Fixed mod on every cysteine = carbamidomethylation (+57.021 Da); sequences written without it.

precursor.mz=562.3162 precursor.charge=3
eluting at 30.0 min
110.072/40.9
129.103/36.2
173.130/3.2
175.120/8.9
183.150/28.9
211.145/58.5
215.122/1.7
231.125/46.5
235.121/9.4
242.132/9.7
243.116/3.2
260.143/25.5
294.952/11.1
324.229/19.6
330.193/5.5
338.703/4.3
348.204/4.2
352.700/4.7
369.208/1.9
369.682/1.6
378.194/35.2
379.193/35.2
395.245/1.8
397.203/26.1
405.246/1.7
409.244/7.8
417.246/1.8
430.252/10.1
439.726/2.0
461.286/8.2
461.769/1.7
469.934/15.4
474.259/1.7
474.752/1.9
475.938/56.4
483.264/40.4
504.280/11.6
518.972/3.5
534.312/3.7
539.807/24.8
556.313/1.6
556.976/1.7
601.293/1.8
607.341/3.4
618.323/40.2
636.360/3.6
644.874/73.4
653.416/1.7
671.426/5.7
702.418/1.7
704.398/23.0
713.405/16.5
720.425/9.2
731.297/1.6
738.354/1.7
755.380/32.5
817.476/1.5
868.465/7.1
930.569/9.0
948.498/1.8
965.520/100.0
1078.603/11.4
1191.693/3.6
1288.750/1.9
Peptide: MKHPIIPIHNSLER
Conf.: confident, 99%
Calculated monoisotopic mass: 1683.9243 Da
Error: +1.5 ppm
Neutral mass: 1683.927 Da
Stretches of unproven order: M1-K2, L12-E13
Peak assignments: {"110.07": "Imm-H", "175.12": "y1", "183.15": "internal PI-CO", "211.15": "internal PI", "235.12": "internal HP", "242.13": "b2-H2O", "243.12": "b2-NH3", "260.14": "b2", "324.23": "internal PII", "348.20": "internal HPI", "369.21": "a3", "369.68": "y6-NH3^2", "378.19": "y6^2", "379.19": "b3-H2O", "397.20": "b3", "409.24": "b7^2", "417.25": "y3", "430.25": "y11^3", "461.29": "internal HPII", "474.26": "y8-H2O^2", "474.75": "y8-NH3^2", "475.94": "y12^3", "483.26": "y8^2", "504.28": "y4", "534.31": "b9^2", "539.81": "y9^2", "556.31": "precursor-H2O^3", "601.29": "y5-NH3", "607.34": "b5", "618.32": "y5", "636.36": "y11-NH3^2", "644.87": "y11^2", "671.43": "internal PIIPIH", "702.42": "b6-H2O", "704.40": "y12-H2O^2", "713.41": "y12^2", "720.43": "b6", "738.35": "y6-NH3", "755.38": "y6", "817.48": "b7", "868.47": "y7", "930.57": "b8", "948.50": "y8-NH3", "965.52": "y8", "1078.60": "y9", "1191.69": "y10", "1288.75": "y11"}

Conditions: Organism of origin: Homo sapiens. Peptides were produced with trypsin as the protease. The experiment used HCD for fragmentation.